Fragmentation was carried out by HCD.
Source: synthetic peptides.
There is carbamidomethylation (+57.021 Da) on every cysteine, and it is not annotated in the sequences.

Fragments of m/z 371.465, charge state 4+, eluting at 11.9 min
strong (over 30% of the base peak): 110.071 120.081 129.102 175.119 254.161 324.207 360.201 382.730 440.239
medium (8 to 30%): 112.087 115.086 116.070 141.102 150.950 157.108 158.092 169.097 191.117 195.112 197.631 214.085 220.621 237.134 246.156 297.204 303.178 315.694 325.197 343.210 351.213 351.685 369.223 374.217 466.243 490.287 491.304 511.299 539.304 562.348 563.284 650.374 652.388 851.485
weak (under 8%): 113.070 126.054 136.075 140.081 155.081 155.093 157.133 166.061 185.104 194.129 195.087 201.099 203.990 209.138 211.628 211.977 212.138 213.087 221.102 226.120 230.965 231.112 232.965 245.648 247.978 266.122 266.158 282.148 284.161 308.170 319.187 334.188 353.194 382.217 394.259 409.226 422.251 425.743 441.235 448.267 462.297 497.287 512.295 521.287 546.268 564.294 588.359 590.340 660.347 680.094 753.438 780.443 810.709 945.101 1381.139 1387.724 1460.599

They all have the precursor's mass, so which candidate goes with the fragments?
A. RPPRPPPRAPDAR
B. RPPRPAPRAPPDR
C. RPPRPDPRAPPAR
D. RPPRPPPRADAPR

Best fit: C

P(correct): 99%
Fragment ions:
  175.119 y1+
  246.156 y2+
  343.210 y3+
  511.299 y5+
  382.730 y7++
  440.239 y8++
  254.161 b2+
  351.213 b3+
  360.201 b6++
  157.108 y1-H2O+
  158.092 y1-NH3+
  325.197 y3-H2O+
  422.251 y4-H2O+
  650.374 y6-NH3+
  374.217 y7-NH3++
  237.134 b2-NH3+
  334.188 b3-NH3+
  490.287 b4-NH3+
  245.648 b4-NH3++
  351.685 b6-NH3++
  448.267 int PPRP
  466.243 int PRPD
  590.340 int PRAPPA
  660.347 int PPRPDP
  112.087 Imm-R-NH3